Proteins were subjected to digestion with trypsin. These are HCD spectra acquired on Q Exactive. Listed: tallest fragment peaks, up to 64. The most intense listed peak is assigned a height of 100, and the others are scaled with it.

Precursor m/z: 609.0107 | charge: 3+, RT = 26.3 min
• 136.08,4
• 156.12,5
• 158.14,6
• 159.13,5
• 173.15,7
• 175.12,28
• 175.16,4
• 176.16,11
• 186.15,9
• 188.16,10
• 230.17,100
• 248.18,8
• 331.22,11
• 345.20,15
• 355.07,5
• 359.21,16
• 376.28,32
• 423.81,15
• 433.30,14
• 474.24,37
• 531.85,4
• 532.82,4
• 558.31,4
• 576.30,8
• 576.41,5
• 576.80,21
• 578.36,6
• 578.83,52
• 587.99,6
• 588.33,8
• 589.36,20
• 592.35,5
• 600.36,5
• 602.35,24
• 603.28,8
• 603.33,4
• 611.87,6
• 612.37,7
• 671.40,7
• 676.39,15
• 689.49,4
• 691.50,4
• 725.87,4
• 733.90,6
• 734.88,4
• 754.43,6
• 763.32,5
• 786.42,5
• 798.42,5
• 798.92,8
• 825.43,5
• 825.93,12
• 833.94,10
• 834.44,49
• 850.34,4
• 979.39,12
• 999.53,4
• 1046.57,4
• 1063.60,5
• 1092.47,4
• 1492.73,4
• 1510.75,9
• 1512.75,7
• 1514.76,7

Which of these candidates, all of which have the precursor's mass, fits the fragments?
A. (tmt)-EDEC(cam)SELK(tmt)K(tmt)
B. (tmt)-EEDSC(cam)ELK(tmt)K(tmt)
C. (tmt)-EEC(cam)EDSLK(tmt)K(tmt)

The peptide is (tmt)-EDEC(cam)SELK(tmt)K(tmt) (A). The b and y ion matches total 13 for A, 9 for B and 7 for C.

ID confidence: 90%
Identified fragments:
376.28  y1 +K(tmt)
423.81  y3^2 +LK(tmt)
531.85  y5^2 +SE
611.87  y6^2 +C(cam)
676.39  y7^2 +E
733.90  y8^2 +D
359.21  b1 +(tmt)-E
474.24  b2 +D
603.28  b3 +E
763.32  b4 +C(cam)
850.34  b5 +S
979.39  b6 +E
1092.47  b7 +L
331.22  a1
603.33  parent-NH3^3
230.17  tag ion
612.37  y6^2 M+1